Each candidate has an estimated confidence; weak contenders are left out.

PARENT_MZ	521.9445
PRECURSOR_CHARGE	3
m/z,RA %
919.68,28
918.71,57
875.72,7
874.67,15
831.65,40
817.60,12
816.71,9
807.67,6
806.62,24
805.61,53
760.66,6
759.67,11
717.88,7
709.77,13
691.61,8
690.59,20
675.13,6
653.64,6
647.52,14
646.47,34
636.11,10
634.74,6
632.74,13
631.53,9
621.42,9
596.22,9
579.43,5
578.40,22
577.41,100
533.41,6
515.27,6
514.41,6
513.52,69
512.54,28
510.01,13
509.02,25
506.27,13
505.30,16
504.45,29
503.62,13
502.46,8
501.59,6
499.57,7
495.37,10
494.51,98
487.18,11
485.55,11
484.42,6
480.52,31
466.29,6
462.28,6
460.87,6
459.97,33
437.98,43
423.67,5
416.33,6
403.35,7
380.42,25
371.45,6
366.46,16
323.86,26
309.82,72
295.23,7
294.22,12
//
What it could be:
1. SPHNPIIDLGPEFK 99%
Elemental formula: C72H110N18O21; Calculated monoisotopic mass: 1562.8093 Da; Matched intensity: 55%; Bond coverage: 7 of 13; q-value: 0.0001; Residues the ladder does not order: S1-P5, G10-E12
Marked peaks:
| m/z | ion |
|---|---|
| 294.22 | y2 or a3 |
| 323.86 | b6(2+) |
| 380.42 | b7(2+) |
| 403.35 | y7(2+) |
| 437.98 | b8(2+) |
| 459.97 | y8(2+) |
| 485.55 | b9-18(2+) |
| 494.51 | b9(2+) |
| 502.46 | y4-18 |
| 533.41 | b5 |
| 577.41 | y5 |
| 578.40 | y5 13C |
| 636.11 | b12(2+) |
| 646.47 | b6 |
| 647.52 | b6 13C |
| 690.59 | y6 |
| 691.61 | y6 13C |
| 709.77 | b13(2+) |
| 759.67 | b7 |
| 760.66 | b7 13C |
| 805.61 | y7 |
| 806.62 | y7 13C |
| 874.67 | b8 |
| 875.72 | b8 13C |
| 918.71 | y8 |
| 919.68 | y8 13C |

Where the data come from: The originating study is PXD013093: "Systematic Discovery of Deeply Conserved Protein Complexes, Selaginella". In terms of species, the sample is from Selaginella moellendorffii. The sample: run type: fraction series; material: green tissue; extract: native protein extract, size exclusion chromatography; fraction: SEC fraction 20. The protease used was trypsin. Mass spectrometer: Orbitrap Fusion Lumos. Fragment m/z values are accurate only to about 0.5.